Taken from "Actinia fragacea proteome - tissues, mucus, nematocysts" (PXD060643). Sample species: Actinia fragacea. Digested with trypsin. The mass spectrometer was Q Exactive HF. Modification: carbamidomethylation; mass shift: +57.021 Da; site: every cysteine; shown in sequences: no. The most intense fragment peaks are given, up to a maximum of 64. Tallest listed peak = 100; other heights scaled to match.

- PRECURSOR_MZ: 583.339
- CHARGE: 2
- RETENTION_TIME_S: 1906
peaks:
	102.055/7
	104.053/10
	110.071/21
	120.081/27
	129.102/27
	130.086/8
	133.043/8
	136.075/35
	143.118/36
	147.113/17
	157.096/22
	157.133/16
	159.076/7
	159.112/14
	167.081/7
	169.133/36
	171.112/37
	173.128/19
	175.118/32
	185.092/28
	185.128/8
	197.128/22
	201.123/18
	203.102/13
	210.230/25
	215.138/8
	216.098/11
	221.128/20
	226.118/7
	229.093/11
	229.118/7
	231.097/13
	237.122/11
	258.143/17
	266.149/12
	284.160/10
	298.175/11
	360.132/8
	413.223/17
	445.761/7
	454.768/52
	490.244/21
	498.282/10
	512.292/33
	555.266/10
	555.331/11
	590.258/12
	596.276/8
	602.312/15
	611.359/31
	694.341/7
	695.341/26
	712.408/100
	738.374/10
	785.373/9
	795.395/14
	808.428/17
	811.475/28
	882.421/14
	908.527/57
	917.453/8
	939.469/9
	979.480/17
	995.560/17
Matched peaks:
- 175.118: y1
- 413.223: y3
- 512.292: y4
- 611.359: y5
- 712.408: y6
- 811.475: y7
- 908.527: y8
- 454.768: y8^2
- 995.560: y9
- 498.282: y9^2
- 171.112: b2
- 258.143: b3
- 445.761: y8-18^2
- 143.118: a2
- 157.096: internal-SP-28
- 167.081: internal-SP-18
- 169.133: internal-PV-28
- 173.128: internal-LS-28
- 185.092: internal-SP
- 197.128: internal-PV
- 201.123: internal-LS
- 266.149: internal-SPV-18
- 284.160: internal-SPV
- 298.175: internal-LSP
- 110.071: imm H
Best hit: GLSPVTVVTHR (99%)
Modified residues: none
Molecular formula: C51H88N16O15
Monoisotopic mass: 1164.6615 Da
Share of listed intensity explained: 57%
Backbone bonds with an ion: 8 of 10
Protein match: Uncharacterized protein LOC116304714 (LOC116304714, A0A6P8ITV1)
Location: 273-283
Observed mass: 1164.663 Da
Looks chimeric with: NNMIVNYSGR (2+, m/z 584.28): b2 229.093, b3 360.132, y5 596.276, y6 695.341, y7 808.428, y8 939.469